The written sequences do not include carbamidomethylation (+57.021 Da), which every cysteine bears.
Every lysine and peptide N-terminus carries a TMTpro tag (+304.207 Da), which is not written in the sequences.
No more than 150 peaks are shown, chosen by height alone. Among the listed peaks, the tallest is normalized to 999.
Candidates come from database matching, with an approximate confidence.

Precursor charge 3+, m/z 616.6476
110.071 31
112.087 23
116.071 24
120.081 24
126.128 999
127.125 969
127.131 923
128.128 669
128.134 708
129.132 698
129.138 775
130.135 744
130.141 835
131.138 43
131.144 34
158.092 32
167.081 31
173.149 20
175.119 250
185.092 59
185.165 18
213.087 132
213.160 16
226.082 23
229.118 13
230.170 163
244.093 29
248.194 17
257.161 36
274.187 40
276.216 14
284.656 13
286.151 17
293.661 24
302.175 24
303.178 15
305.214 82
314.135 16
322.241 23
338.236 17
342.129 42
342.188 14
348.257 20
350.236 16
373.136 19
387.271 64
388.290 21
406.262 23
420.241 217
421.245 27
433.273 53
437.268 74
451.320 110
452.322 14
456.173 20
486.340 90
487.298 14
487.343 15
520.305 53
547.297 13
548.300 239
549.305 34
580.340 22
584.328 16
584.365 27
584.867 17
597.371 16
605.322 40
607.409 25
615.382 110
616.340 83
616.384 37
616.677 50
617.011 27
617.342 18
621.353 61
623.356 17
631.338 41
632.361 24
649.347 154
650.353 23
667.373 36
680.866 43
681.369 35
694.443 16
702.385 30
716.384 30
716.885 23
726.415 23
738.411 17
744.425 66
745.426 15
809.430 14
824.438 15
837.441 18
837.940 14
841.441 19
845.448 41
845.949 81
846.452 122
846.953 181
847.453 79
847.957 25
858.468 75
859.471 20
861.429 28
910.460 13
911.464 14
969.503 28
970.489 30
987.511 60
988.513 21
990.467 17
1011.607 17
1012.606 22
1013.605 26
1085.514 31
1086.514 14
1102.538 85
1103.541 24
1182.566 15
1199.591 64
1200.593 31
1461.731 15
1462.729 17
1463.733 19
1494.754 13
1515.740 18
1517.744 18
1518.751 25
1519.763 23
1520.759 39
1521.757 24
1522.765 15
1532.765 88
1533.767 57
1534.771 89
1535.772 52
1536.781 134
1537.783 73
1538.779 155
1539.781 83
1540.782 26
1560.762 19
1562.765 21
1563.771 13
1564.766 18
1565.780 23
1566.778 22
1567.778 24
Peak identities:
immonium R-17	112.087
tag reporter	126.128
tag reporter	127.125
tag reporter	127.131
tag reporter	128.128
tag reporter	128.134
tag reporter	129.132
tag reporter	129.138
tag reporter	130.135
tag reporter	130.141
tag reporter	131.138
tag reporter	131.144
y1-17	158.092
y1	175.119
y2-17	257.161
y2	274.187
cleaved tag	305.214
internal-TPD	314.135
internal-PDE	342.129
internal-ENE	373.136
y3	387.271
b1	420.241
b1+i	421.245
internal-PDEN	456.173
y4	486.340
y4+i	487.343
a2	520.305
b2	548.300
b2+i	549.305
y5-18	597.371
a3	621.353
b3-18	631.338
b3	649.347
b3+i	650.353
y6-18	726.415
y6	744.425
y6+i	745.426
y7-17	841.441
y7	858.468
y7+i	859.471
b5	861.429
y8-18	969.503
y8-17	970.489
y8	987.511
y8+i	988.513
b6	990.467
y9-17	1085.514
y9-17+i	1086.514
y9	1102.538
y9+i	1103.541
y10-17	1182.566
y10	1199.591
y10+i	1200.593
Plausible peptides: {"DQTPDENEEVIVR": "confident, 99%"}
Modifications: only the fixed ones | Monoisotopic mass: 1846.9233 Da | Error: -1.3 ppm | Intensity explained: 72% | Backbone bonds with an ion: 11 of 12 | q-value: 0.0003 | Observed mass: 1846.921 Da

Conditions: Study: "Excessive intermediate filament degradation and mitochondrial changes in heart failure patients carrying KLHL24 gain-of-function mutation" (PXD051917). Sample: Homo sapiens. The protease here was trypsin. Measured on Orbitrap Exploris 480 (HCD).